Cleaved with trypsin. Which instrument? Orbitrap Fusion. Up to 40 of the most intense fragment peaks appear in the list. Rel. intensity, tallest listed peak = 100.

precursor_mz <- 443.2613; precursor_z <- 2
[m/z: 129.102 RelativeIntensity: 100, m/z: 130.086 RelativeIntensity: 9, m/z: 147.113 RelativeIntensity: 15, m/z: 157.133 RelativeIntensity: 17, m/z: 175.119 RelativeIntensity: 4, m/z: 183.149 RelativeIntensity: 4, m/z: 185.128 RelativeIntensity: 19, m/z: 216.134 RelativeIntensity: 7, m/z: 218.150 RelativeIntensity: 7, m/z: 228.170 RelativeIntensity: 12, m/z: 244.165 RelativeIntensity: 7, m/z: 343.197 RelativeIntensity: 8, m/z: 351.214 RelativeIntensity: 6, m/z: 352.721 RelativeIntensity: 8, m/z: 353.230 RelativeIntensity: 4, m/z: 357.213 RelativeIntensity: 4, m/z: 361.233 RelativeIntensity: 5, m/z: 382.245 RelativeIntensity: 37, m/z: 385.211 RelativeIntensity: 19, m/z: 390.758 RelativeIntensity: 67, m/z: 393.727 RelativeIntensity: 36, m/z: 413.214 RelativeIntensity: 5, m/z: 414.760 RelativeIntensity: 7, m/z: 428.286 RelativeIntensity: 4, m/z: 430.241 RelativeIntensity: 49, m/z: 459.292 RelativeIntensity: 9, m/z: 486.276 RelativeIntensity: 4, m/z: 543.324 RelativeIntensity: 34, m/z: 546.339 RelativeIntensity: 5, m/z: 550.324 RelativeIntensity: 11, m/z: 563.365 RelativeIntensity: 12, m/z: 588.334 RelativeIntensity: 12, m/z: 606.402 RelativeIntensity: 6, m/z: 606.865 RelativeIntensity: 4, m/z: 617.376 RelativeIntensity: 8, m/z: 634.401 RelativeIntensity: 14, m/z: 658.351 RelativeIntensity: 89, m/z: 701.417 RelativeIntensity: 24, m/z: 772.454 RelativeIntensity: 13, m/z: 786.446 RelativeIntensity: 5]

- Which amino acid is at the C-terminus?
  R = arginine.

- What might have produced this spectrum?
  VKDLPGTR (0.99)

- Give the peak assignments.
  y1 175.119
b2 228.170
b3 343.197
int. KDL 357.213
y7-17(2+) 385.211
y7(2+) 393.727
y4-17 413.214
y4 430.241
y5 543.324
y6 658.351
y7 786.446
Probably co-isolated: IALESKPK, 2+, precursor 443.27. Ions: y1 147.113, b2 185.128, y2 244.165, y4 459.292, y5 588.334, y6 701.417, y7 772.454